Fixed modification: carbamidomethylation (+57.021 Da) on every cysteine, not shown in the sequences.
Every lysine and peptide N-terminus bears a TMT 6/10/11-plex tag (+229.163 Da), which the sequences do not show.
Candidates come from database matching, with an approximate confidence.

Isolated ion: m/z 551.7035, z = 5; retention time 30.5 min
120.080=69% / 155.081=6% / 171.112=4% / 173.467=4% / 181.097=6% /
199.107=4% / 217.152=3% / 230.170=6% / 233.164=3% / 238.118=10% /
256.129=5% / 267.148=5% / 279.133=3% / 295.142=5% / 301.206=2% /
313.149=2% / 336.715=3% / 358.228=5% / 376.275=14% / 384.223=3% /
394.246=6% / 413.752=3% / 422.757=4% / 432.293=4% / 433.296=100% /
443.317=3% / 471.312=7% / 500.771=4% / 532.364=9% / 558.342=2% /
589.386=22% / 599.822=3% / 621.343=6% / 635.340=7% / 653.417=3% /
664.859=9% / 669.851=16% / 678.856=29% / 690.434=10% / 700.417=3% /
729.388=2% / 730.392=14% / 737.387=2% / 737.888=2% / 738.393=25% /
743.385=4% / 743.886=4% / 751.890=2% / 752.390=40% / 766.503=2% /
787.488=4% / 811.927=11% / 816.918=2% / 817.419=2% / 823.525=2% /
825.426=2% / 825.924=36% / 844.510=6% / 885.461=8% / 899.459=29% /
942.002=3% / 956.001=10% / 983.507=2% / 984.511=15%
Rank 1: AGLSGDNRPTASFFFLGPTGVGK - secure, 99%
Modified residues: only the fixed ones | Theoretical neutral mass: 2753.4906 Da | Precursor error: -3.5 ppm | Matched intensity: 84% | Bonds covered: 19 of 22 | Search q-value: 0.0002 | From protein: Putative heat shock protein (CTHT_0058070, G0SCQ6) | Position in protein: 509-531 | Organism: Chaetomium thermophilum | Order not shown by the fragments: G5-D6, N7-R8, P9-T10
Annotated peaks: imm. F (120.080); internal-GP (155.081); internal-GL (171.112); internal-PT-18 (181.097); internal-PT (199.107); y2^2 (217.152); intact tag (230.170); internal-GPT-18 (238.118); internal-GPT (256.129); internal-FF-28 (267.148); internal-FF (295.142); b1 (301.206); internal-GPTG (313.149); y5-18^2 (336.715); b2 (358.228); y1 (376.275); y6^2 (394.246); y7-18^2 (413.752); y7^2 (422.757); y2 (433.296); a3 (443.317); b3 (471.312); b8^2 (500.771); y3 (532.364); b4 (558.342); y4 (589.386); b10^2 (599.822); b11^2 (635.340); b12-18^2 (669.851); b12^2 (678.856); y5 (690.434); b6 (730.392); b13-18^2 (743.385); b13-18^2 iso1 (743.886); b13^2 (752.390); y6 (787.488); b14-18^2 (816.918); b14-17^2 (817.419); b14^2 (825.924); y7 (844.510); b15^2 (899.459); b16^2 (956.001); b8-17 (983.507); b17^2 (984.511)

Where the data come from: This one is from Thermochaetoides thermophila. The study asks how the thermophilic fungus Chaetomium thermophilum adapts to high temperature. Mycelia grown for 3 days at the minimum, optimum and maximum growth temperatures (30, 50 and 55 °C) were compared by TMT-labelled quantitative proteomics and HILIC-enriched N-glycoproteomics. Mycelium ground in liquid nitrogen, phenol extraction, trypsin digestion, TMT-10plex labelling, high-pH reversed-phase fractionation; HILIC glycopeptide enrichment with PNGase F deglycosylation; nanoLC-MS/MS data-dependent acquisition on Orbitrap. The sample: strain: CGMCC 3.17990; material: mycelium; medium: CCM medium; time: 3 days growth; temperature: 30, 50 and 55 °C mixed in one TMT set; fraction: 15. The protease here was trypsin. Measured on Q Exactive Plus (HCD).